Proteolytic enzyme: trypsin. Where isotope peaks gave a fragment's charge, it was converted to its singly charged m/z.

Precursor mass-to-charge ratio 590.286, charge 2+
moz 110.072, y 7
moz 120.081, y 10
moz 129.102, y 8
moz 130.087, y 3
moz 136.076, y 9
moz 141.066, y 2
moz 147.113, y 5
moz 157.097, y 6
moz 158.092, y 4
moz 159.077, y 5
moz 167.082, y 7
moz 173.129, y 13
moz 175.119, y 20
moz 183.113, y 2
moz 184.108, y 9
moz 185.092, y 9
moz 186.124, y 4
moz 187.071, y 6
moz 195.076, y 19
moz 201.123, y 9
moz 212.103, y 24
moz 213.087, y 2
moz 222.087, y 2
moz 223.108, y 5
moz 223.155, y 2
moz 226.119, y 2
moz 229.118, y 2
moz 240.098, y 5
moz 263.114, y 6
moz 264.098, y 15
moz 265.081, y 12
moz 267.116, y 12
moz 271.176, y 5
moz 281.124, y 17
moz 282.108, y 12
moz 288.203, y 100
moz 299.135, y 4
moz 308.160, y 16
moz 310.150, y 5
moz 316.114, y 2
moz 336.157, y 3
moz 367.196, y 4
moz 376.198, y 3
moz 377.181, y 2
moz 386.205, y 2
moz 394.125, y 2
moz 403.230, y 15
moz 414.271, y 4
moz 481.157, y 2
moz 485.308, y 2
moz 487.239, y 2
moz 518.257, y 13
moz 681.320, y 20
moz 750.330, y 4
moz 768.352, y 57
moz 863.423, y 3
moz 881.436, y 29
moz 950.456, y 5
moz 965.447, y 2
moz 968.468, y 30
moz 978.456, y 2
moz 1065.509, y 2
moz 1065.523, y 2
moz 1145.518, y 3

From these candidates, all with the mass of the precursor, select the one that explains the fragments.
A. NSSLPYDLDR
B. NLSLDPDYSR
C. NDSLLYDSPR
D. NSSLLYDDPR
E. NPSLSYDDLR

E (NPSLSYDDLR).

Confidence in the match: 99%
Peak annotations: 136.076 (immonium Y), 157.097 (PS-CO internal), 158.092 (y1-NH3), 167.082 (PS-H2O internal), 173.129 (SL-CO internal), 175.119 (y1), 183.113 (SL-H2O internal), 184.108 (a2), 185.092 (PS internal), 195.076 (b2-NH3), 201.123 (SL internal), 212.103 (b2), 229.118 (DL internal), 271.176 (y2-NH3), 281.124 (b3-H2O), 282.108 (b3-NH3), 288.203 (y2), 299.135 (b3), 386.205 (y3-NH3), 394.125 (YDD internal), 403.230 (y3), 481.157 (SYDD internal), 518.257 (y4), 681.320 (y5), 768.352 (y6), 863.423 (y7-H2O), 881.436 (y7), 950.456 (y8-H2O), 968.468 (y8), 1065.523 (y9)